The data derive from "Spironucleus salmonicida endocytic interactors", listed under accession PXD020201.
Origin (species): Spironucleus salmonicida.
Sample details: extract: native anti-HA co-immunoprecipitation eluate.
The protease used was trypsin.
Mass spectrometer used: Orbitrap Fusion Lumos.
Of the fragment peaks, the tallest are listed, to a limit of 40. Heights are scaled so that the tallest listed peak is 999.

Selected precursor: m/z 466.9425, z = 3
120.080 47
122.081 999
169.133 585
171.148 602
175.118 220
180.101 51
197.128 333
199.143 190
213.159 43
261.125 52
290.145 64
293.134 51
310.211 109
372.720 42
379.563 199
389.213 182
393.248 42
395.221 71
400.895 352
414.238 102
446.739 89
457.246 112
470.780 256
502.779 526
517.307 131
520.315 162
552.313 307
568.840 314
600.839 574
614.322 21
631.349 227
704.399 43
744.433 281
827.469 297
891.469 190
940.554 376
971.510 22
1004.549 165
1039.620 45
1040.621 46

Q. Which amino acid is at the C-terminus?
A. Residue: arginine (R).

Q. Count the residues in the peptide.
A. 12 amino acid residues.

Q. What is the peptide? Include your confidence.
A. VVPVLM[Oxidation]LNKVDR
P(correct): 99%

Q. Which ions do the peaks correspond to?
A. 171.148 [a2], 169.133 [VP-CO internal], 600.839 [y10(2+)], 502.779 [y8(2+)], 940.554 [y8-CH4SO], 400.895 [y10(3+)], 197.128 [VP internal], 568.840 [y10-CH4SO(2+)], 552.313 [y9(2+)], 827.469 [y7-CH4SO], 744.433 [y6], 470.780 [y8-CH4SO(2+)], 631.349 [y5], 175.118 [y1], 199.143 [b2], 891.469 [y7], 389.213 [y3], 1004.549 [y8], 520.315 [y9-CH4SO(2+)], 517.307 [y4], 457.246 [PVLM[Oxidation] internal], 310.211 [PVL internal], 290.145 [y2], 261.125 [LM[Oxidation] internal], 1040.621 [y9-CH4SO 13C], 1039.620 [y9-CH4SO], 213.159 [VL internal], 372.720 [y6(2+)], 614.322 [y5-NH3]